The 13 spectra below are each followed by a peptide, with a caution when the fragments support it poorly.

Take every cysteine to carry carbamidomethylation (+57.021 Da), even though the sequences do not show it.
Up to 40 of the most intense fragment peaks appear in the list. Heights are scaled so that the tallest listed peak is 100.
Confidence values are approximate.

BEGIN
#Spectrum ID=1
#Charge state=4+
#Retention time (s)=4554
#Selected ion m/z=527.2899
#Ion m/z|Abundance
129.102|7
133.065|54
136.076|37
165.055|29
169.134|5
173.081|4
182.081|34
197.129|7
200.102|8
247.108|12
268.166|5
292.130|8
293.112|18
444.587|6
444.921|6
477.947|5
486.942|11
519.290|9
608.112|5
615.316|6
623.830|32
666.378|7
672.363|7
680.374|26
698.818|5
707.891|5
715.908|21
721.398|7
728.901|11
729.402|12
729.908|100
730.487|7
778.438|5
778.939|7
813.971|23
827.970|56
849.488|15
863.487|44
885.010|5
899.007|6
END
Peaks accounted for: 182.081 y_1 +Y | 623.830 b_10^2 | 680.374 b_11^2 +I | 729.908 b_12^2 +V | 486.942 b_12^3 | 778.438 b_13^2 +P | 519.290 b_13^3 | 827.970 b_14^2 +V | 863.487 b_15^2 +A | 899.007 b_16^2 +A | 292.130 y_2-H2O | 293.112 y_2-NH3 | 615.316 b_10-NH3^2 | 721.398 b_12-NH3^2 | 169.134 internal-VP-CO | 197.129 internal-VP | 200.102 internal-AQ | 268.166 internal-PVA | 136.076 imm Y | 778.939 b_13^2 13C
Matches:
1) DLARKFTREEIVPVAAQY (prob. 90%)
Modified residues: none | Chemical formula: C95H152N26O28 | Calculated mass: 2105.1269 Da | Explained intensity: 64% | Source protein: Medium-chain specific acyl-CoA dehydrogenase, mitochondrial (LOC113507884, A0A7E5X1R8) | Location: 49-66 | Organism: Trichoplusia ni

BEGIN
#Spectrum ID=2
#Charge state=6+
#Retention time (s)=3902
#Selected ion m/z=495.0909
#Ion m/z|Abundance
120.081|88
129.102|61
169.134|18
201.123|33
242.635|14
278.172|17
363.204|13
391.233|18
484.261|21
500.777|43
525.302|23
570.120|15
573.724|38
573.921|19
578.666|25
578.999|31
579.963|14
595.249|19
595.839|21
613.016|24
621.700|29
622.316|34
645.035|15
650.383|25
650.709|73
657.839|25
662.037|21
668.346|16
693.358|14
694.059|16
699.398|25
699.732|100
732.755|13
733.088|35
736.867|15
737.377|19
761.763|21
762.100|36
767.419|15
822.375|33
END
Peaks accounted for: 500.777 y_8^2 | 622.316 y_10^2 +NE | 657.839 y_11^2 +A | 693.358 y_12^2 +A | 736.867 y_13^2 +S | 579.963 y_16^3 +PPA | 595.249 b_5 | 822.375 b_7 +LN
Matches:
1) DVHQDLNIPVPPPASAANEPNAKRQRM (prob. 90%)
Modified residues: none | Chemical formula: C126H205N41O40S | Calculated mass: 2964.4988 Da | Explained intensity: 17% | Source protein: Proteasome activator complex subunit 3 isoform X1 (LOC113498463, A0A7E5W0X8) | Location: 56-82 | Organism: Trichoplusia ni

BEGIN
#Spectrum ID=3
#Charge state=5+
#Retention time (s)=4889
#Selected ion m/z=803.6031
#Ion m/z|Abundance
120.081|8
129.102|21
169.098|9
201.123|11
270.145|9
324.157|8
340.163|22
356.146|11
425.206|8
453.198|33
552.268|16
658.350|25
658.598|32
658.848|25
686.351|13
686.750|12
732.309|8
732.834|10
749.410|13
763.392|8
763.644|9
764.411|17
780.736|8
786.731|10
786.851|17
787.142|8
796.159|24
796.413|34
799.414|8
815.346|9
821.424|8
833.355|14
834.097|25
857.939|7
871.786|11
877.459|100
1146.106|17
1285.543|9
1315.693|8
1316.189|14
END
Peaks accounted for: 799.414 y_7 | 1146.106 y_21^2 | 764.411 y_21^3 | 821.424 y_23^3 +GN | 1315.693 y_25^2 +PA | 877.459 y_25^3 | 732.309 b_7 | 833.355 b_8 +T | 1285.543 b_12 | 270.145 b_3-H2O | 815.346 b_8-H2O | 324.157 internal-PPE | 340.163 internal-PAGN | 356.146 internal-PEE | 425.206 internal-ETPP | 453.198 internal-PPEE | 552.268 internal-PPEEV | 1316.189 y_25^2 13C
Matches:
1) TSVEEGETPPEEVPAGNPEELAKNPTALKEAHEKMAAL (prob. 60%)

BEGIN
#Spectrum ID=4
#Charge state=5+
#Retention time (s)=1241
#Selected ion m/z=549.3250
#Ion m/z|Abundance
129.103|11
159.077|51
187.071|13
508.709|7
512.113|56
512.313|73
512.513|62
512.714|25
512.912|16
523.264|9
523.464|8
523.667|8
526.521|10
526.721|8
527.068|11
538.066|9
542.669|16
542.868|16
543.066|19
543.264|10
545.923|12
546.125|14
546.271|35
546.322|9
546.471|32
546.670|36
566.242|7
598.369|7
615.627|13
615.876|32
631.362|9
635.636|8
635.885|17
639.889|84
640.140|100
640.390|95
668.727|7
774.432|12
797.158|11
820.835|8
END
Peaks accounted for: 566.242 y_4 | 774.432 y_12^2 | 668.727 y_16^3 | 512.113 y_21^5 | 187.071 b_2 +DA | 598.369 b_11^2 | 159.077 a_2 | 545.923 p-NH3^5 | 512.313 y_21^5 13C | 512.513 y_21^5 13C2 | 512.714 y_21^5 13C3 | 546.125 p-NH3^5 13C | 546.322 p-NH3^5 13C2
Matches:
1) DAPAKKKLSKKKLARQKEKMMRE (prob. 60%)

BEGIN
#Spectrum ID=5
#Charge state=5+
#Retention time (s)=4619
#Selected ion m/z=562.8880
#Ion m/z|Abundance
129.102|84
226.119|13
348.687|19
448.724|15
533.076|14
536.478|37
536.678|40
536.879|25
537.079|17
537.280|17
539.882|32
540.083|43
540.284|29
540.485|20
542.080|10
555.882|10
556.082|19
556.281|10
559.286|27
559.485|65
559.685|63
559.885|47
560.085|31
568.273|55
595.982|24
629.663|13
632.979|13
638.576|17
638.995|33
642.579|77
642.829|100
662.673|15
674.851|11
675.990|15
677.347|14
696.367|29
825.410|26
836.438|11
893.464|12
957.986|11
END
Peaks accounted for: 568.273 y_4 | 696.367 y_5 +K | 348.687 y_5^2 | 825.410 y_6 +E | 448.724 y_7^2 +A | 632.979 y_15^3 | 675.990 y_16^3 +E | 539.882 y_22^5 | 836.438 b_14^2 | 893.464 b_15^2 +N | 595.982 b_15^3 | 957.986 b_16^2 +E | 638.995 b_16^3 | 662.673 b_17^3 +A | 226.119 b_2-H2O | 559.286 p-H2O^5 | 559.485 p-NH3^5 | 540.083 y_22^5 13C | 540.284 y_22^5 13C2 | 540.485 y_22^5 13C3 | 559.685 p-NH3^5 13C | 559.885 p-NH3^5 13C2 | 560.085 p-NH3^5 13C3
Matches:
1) DKGRLSKEEIERMVNEAEKYRTE (prob. 90%)
Modified residues: none | Chemical formula: C117H196N36O42S | Calculated mass: 2809.4029 Da | Explained intensity: 56%

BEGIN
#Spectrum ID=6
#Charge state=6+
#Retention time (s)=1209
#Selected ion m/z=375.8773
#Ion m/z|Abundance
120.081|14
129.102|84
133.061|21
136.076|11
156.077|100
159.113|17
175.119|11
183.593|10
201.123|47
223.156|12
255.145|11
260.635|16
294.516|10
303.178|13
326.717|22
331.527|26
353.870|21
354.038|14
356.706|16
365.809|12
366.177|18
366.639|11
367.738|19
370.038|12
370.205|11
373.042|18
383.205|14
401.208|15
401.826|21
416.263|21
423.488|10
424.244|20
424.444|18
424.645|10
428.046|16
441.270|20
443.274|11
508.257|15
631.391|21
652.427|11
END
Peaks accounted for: 156.077 y_1 +H | 255.145 y_2 +V | 383.205 y_3 +Q | 260.635 y_4^2 +H | 508.257 y_8^2 | 401.208 y_10^3 +SV | 356.706 y_18^6 | 366.177 y_3-NH3 | 183.593 y_3-NH3^2 | 201.123 a_2 | 373.042 p-NH3^6 | 443.274 internal-RTGK
Matches:
1) DLRTGKKIHSVKEHTHQVH (prob. 90%)
Modified residues: none | Chemical formula: C97H160N34O28 | Calculated mass: 2249.2141 Da | Explained intensity: 36% | Source protein: Eukaryotic translation initiation factor 3 subunit I (LOC113494477, A0A7E5VK21) | Location: 175-193 | Organism: Trichoplusia ni

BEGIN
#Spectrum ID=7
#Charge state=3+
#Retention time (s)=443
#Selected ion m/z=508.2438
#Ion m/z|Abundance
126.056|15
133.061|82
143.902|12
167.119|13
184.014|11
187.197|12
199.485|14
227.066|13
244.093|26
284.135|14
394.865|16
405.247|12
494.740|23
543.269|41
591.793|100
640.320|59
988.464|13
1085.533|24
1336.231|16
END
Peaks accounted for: 284.135 y_2 +HQ | 988.464 y_7 | 494.740 y_7^2 | 1085.533 y_8 +P | 543.269 y_8^2 | 591.793 y_9^2 +P | 394.865 y_9^3 | 640.320 y_10^2 +P | 244.093 b_2 +DQ | 227.066 b_2-NH3
Matches:
1) DQPPPHHRHHHQ (prob. 90%)
Modified residues: none | Chemical formula: C65H91N27O17 | Calculated mass: 1521.7086 Da | Explained intensity: 64% | Source protein: Ankyrin repeat domain-containing protein 17 isoform X1 (LOC113496677, A0A7E5VUF2) | Location: 160-171 | Organism: Trichoplusia ni

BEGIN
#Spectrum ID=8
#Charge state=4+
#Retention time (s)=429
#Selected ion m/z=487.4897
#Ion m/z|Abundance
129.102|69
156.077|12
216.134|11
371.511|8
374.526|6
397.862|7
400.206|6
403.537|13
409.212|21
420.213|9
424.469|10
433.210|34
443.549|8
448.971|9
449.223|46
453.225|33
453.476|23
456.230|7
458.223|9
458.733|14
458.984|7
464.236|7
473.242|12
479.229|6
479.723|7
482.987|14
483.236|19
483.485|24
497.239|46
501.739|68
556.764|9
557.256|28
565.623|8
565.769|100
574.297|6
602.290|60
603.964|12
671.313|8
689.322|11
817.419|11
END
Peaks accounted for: 156.077 y_1 +H | 456.230 y_4 +GSR | 458.223 y_8^2 | 501.739 y_9^2 +S | 565.769 y_10^2 +Q | 420.213 y_11^3 +K | 449.223 y_12^3 +S | 458.733 y_16^4 | 602.290 b_5 | 689.322 b_6 +S | 817.419 b_7 +K | 409.212 b_7^2 | 473.242 b_8^2 +Q | 556.764 y_10-H2O^2 | 557.256 y_10-NH3^2 | 671.313 b_6-H2O | 400.206 b_7-H2O^2 | 464.236 b_8-H2O^2 | 216.134 a_2 | 574.297 a_5 | 482.987 p-H2O^4 | 483.236 p-NH3^4 | 458.984 y_16^4 13C | 483.485 p-NH3^4 13C
Matches:
1) DKRSDSKQSTSRDGSRH (prob. 90%)
Modified residues: none | Chemical formula: C74H127N31O31 | Calculated mass: 1945.9314 Da | Explained intensity: 63% | Source protein: Biorientation of chromosomes in cell division protein 1-like 1 isoform X1 (LOC113494958, A0A7E5VM79) | Location: 446-462 | Organism: Trichoplusia ni

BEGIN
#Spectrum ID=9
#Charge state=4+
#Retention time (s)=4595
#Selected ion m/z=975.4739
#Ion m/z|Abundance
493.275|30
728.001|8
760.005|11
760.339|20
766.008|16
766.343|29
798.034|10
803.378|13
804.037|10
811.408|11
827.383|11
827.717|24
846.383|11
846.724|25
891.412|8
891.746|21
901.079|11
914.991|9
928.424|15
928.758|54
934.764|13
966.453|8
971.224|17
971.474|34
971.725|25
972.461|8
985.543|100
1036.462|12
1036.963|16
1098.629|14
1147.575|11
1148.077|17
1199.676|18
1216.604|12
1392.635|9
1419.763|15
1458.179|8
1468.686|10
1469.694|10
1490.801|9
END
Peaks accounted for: 985.543 y_8 | 493.275 y_8^2 | 1098.629 y_9 +L | 1199.676 y_10 +T | 1419.763 y_12 +GY | 1490.801 y_13 +A | 1147.575 y_20^2 | 1468.686 b_12 | 803.378 b_13^2 +H | 1036.462 b_17^2 | 766.008 b_19^3 +HS | 827.383 b_21^3 +LA | 846.383 b_22^3 +G | 971.224 p-NH3^4 | 766.343 b_19^3 13C | 827.717 b_21^3 13C | 846.724 b_22^3 13C | 971.474 p-NH3^4 13C | 971.725 p-NH3^4 13C2 | 1036.963 b_17^2 13C | 1148.077 y_20^2 13C | 1469.694 b_12 13C
Matches:
1) DMFRKNEEVYGVHSTYDHSLAGYTLPLQRKDTQ (prob. 90%)
Modified residues: none | Chemical formula: C171H260N48O55S | Calculated mass: 3897.8744 Da | Explained intensity: 66% | Source protein: Ataxin-2-like protein (LOC113495904, A0A7E5VQT9) | Location: 181-213 | Organism: Trichoplusia ni

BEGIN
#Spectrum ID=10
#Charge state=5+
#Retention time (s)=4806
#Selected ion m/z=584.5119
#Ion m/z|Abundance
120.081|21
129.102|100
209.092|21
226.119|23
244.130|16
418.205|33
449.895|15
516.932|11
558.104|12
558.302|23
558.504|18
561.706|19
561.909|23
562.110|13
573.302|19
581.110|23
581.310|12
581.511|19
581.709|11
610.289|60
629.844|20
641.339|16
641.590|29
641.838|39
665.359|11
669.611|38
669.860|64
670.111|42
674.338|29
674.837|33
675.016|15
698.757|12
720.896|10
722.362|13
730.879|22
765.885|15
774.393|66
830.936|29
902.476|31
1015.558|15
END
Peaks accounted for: 418.205 y_3 +ERN | 610.289 y_11^2 | 674.338 y_12^2 +K | 449.895 y_12^3 | 730.879 y_13^2 +L | 774.393 y_14^2 +S | 830.936 y_15^2 +I | 244.130 b_2 +DK | 573.302 b_9^2 | 629.844 b_10^2 +I | 722.362 y_13-NH3^2 | 765.885 y_14-NH3^2 | 226.119 b_2-H2O | 720.896 b_12-H2O^2 | 581.110 p-NH3^5 | 120.081 imm F | 581.310 p-NH3^5 13C | 581.511 p-NH3^5 13C2 | 581.709 p-NH3^5 13C3 | 674.837 y_12^2 13C
Matches:
1) DKIFRLENEIISLKSSRDAAVDERN (prob. 90%)
Modified residues: none | Chemical formula: C124H208N38O43 | Calculated mass: 2917.5257 Da | Explained intensity: 47% | Source protein: Nucleoprotein TPR (LOC113495827, A0A7E5VQQ7) | Location: 110-134 | Organism: Trichoplusia ni

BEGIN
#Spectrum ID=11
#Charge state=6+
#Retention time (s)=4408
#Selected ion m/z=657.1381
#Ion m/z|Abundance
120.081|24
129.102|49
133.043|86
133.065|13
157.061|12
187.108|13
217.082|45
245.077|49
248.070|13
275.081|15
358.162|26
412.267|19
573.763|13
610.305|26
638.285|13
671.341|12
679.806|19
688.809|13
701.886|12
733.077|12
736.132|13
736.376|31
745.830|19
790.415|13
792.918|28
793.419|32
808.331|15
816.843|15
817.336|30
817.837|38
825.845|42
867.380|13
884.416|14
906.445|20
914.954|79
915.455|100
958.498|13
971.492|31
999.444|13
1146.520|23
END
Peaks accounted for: 412.267 y_3 +HKK | 884.416 y_7 | 999.444 y_8 +D | 1146.520 y_9 +F | 573.763 y_9^2 | 638.285 y_10^2 +E | 688.809 y_11^2 +T | 745.830 y_12^2 +N | 825.845 y_13^2 +C | 245.077 b_2 +DE | 358.162 b_3 +I | 914.954 b_16^2 | 610.305 b_16^3 | 971.492 b_17^2 +I | 129.102 y_1-H2O | 679.806 y_11-H2O^2 | 816.843 y_13-H2O^2 | 817.336 y_13-NH3^2 | 906.445 b_16-NH3^2 | 217.082 a_2 | 187.108 internal-SV | 248.070 internal-CS | 275.081 internal-CN | 120.081 imm F | 133.043 imm C(cam) | 817.837 y_13-NH3^2 13C | 915.455 b_16^2 13C
Matches:
1) DEIIVHEKAWHGLNEGICSVCNTEFDNENDHKK (prob. 90%)
Modified residues: only the fixed ones | Chemical formula: C167H253N49O58S2 | Calculated mass: 3936.7795 Da | Explained intensity: 79% | Source protein: Uncharacterized protein LOC113494730 (LOC113494730, A0A7E5VL01) | Location: 110-142 | Organism: Trichoplusia ni

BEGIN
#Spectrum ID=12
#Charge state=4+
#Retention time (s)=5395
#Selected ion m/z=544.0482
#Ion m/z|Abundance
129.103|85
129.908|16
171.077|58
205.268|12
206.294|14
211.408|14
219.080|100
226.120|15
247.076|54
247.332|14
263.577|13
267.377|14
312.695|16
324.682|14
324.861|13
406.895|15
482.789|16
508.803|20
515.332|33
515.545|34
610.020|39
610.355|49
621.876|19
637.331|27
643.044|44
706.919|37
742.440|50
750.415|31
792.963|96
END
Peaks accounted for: 515.332 y_4 | 621.876 y_11^2 | 706.919 y_13^2 +GL | 742.440 y_14^2 +A | 792.963 y_15^2 +T | 610.020 y_17^3 +DK | 643.044 y_18^3 +V | 247.076 b_2 +DM | 219.080 a_2 | 610.355 y_17^3 13C
Matches:
1) DMVDKTAGLARDVSAKVRQL (prob. 90%)
Modified residues: none | Chemical formula: C91H161N29O30S | Calculated mass: 2172.1685 Da | Explained intensity: 54% | Source protein: Conserved oligomeric Golgi complex subunit 4 (LOC113501375, A0A7E5WCD6) | Location: 72-91 | Organism: Trichoplusia ni

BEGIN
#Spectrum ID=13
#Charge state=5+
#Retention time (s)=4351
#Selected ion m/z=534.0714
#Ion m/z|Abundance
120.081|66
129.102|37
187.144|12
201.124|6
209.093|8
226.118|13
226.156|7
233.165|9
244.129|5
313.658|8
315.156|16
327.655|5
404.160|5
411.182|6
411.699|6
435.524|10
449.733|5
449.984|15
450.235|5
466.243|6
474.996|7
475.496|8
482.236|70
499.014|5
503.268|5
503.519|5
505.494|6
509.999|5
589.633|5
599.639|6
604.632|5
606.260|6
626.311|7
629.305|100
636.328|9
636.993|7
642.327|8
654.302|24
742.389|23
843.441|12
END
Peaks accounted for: 482.236 y_4 | 629.305 y_5 +F | 315.156 y_5^2 | 742.389 y_6 +L | 843.441 y_7 +T | 244.129 b_2 +DK | 404.160 b_3 +C | 654.302 b_5 +IH | 327.655 b_5^2 | 411.699 b_7^2 +PA | 642.327 b_16^3 | 226.118 b_2-H2O | 626.311 a_5 | 226.156 internal-KP | 411.182 internal-CIH | 120.081 imm F
Matches:
1) DKCIHPACNNKPKFITLFGRSY (prob. 90%)
Modified residues: only the fixed ones | Chemical formula: C119H184N34O32S2 | Calculated mass: 2665.3257 Da | Explained intensity: 65% | Source protein: Bifunctional glutamate/proline--tRNA ligase (LOC113498448, A0A7E5W0U1) | Location: 1686-1707 | Organism: Trichoplusia ni

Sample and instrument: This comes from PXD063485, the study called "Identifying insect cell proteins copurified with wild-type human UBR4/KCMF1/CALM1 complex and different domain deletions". Species of origin: Trichoplusia ni. Sample details: strain: High Five cells; material: purified recombinant human UBR4/KCMF1/CALM1 complex with copurified insect proteins; extract: HisTrap affinity and size-exclusion purification. Peptides were generated by digestion with Asp-N. Instrument = Orbitrap Exploris 480; fragmentation = HCD.